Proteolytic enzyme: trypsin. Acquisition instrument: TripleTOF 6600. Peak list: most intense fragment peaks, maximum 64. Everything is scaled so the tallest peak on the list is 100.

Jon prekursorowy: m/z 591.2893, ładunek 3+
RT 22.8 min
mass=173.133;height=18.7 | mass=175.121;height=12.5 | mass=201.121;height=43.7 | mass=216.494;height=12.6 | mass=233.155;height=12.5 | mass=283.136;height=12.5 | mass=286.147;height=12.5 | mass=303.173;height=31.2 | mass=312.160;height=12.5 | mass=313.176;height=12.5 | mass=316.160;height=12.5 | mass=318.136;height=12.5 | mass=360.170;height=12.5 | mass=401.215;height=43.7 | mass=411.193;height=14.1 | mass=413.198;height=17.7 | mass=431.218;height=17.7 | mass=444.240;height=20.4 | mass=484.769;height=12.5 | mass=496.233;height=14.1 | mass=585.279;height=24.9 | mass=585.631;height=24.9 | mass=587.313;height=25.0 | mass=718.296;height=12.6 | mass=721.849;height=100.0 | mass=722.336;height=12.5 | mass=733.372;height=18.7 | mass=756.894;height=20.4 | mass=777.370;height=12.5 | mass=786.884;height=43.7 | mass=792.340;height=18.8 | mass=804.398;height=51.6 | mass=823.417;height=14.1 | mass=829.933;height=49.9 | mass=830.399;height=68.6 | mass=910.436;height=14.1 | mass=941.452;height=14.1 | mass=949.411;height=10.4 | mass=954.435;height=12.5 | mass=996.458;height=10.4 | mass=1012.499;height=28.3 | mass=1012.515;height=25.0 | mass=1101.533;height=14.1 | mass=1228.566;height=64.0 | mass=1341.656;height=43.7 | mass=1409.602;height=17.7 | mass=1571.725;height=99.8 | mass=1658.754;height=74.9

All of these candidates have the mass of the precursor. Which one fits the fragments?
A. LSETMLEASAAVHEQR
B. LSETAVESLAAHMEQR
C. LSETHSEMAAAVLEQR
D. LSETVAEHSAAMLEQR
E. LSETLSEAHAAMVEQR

Selected: E, LSETLSEAHAAMVEQR. b and y ions matched to peaks: 8 for A, 8 for B, 8 for C, 9 for D and 13 for E.

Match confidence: almost certain, 99%
Matched peaks: {"y13^2+": 721.849, "y14": 1571.725, "y15": 1658.754, "y11": 1228.566, "y7": 804.398, "b2": 201.121, "y12": 1341.656, "y2": 303.173, "y9": 1012.499, "prec-H2O^3+": 585.279, "y6": 733.372, "b4-H2O": 413.198, "b4": 431.218, "y8": 941.452, "y1": 175.121, "y2-NH3": 286.147, "b3-H2O": 312.160, "y14-H2O^2+": 777.370}